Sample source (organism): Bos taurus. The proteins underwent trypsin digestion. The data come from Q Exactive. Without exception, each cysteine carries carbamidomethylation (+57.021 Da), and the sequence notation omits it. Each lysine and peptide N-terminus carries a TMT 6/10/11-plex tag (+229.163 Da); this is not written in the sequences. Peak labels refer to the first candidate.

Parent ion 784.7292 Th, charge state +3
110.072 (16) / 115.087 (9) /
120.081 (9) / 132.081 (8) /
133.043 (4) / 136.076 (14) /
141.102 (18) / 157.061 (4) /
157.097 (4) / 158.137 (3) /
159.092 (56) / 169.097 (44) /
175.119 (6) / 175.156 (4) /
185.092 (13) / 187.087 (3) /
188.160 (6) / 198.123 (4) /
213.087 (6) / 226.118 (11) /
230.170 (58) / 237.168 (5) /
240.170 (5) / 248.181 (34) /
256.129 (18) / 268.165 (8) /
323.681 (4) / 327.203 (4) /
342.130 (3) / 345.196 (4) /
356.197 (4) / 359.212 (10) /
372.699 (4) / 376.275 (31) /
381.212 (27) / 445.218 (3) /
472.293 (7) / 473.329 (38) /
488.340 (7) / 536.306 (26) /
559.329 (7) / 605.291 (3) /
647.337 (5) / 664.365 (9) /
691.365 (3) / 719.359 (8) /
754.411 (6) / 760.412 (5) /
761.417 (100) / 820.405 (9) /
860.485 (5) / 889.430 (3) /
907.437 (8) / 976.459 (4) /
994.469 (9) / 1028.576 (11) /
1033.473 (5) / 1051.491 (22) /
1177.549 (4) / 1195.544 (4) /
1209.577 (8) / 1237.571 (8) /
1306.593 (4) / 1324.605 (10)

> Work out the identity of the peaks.
  133.043 imm C(cam)
  141.102 internal PA-CO
  157.097 internal SP-CO
  159.092 imm W
  169.097 internal PA
  185.092 internal SP
  198.123 internal PQ-CO
  226.118 internal PQ
  230.170 cleaved tag
  256.129 internal SPA
  268.165 internal PAV
  359.212 b(1)
  372.699 y(4)-NH3^2
  376.275 y(1)
  381.212 y(4)^2
  472.293 b(2)
  536.306 y(2)
  559.329 b(3)
  647.337 y(3)-NH3
  664.365 y(3)
  691.365 a(4)
  719.359 b(4)
  761.417 y(4)
  820.405 b(5)
  860.485 y(5)
  889.430 b(6)-H2O
  907.437 b(6)
  976.459 b(7)-H2O
  994.469 b(7)
  1028.576 y(7)
  1033.473 b(8)-H2O
  1051.491 b(8)
  1209.577 a(9)
  1237.571 b(9)
  1306.593 b(10)-H2O
  1324.605 b(10)

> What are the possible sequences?
ELSCTSSGWSPAVPQCK
Posterior probability: 99%